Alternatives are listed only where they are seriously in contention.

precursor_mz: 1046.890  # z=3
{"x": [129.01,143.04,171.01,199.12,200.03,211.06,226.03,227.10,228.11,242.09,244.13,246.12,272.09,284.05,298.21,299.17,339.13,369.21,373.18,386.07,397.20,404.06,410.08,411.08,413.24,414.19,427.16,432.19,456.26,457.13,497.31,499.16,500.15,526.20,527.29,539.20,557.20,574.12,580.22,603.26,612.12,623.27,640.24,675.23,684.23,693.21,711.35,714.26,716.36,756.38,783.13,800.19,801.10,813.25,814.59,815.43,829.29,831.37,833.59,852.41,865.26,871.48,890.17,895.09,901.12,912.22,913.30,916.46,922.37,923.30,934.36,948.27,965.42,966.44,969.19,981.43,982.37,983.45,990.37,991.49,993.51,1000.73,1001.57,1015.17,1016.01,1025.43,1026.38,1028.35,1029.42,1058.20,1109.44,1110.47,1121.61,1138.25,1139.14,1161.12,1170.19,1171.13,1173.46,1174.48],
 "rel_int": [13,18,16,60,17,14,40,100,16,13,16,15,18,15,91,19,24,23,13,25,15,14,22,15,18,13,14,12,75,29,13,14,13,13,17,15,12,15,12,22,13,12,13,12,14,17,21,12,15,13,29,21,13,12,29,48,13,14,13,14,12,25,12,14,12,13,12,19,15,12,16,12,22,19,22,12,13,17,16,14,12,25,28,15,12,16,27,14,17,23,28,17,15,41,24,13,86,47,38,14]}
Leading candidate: ILAVENC[Carbamidomethyl]PQIASTLPNEDKESLLM[Oxidation]PIVK (confidence 0.99)
PTMs: carbamidomethylation on C7 and oxidation on M24
Chemical formula: C137H232N34O45S2
Calculated monoisotopic mass: 3137.6352 Da
Share of listed intensity explained: 38%
Backbone bonds with an ion: 17 of 27
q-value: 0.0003
Protein match: Phosphatase PP2A regulatory subunit A/Splicing factor 3B subunit 1-like HEAT repeat domain-containing protein (A0A913Y220)
Residues: 222-249
Measured neutral mass: 3137.648 Da
Residues whose order the peaks leave open: P8-Q9, S12-T13, L14-D18, K19-E20, P25-I26, V27-K28
Assigned peaks:
ion	m/z
a2	199.12
b2	227.10
y2	246.12
b3	298.21
b4	397.20
y4	456.26
y4 isotope	457.13
b5	526.20
y5	603.26
b6	640.24
y6	716.36
b7	800.19
b7 isotope	801.10
y7	829.29
y15^2+	871.48
y8	916.46
y17^2+	965.42
b18^2+	983.45
b9	1025.43
b10	1138.25
b10 isotope	1139.14
y21^2+	1170.19
y10	1173.46
y10 isotope	1174.48

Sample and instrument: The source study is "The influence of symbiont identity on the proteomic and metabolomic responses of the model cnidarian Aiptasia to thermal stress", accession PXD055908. The biological source of the sample is Exaiptasia diaphana. Conditions of this sample: material: host tissue fraction (symbionts removed). Proteins were subjected to digestion with trypsin. Fragment spectra were generated by HCD and measured on Orbitrap Fusion Lumos. The fragment scans are low resolution (about ±0.5 m/z).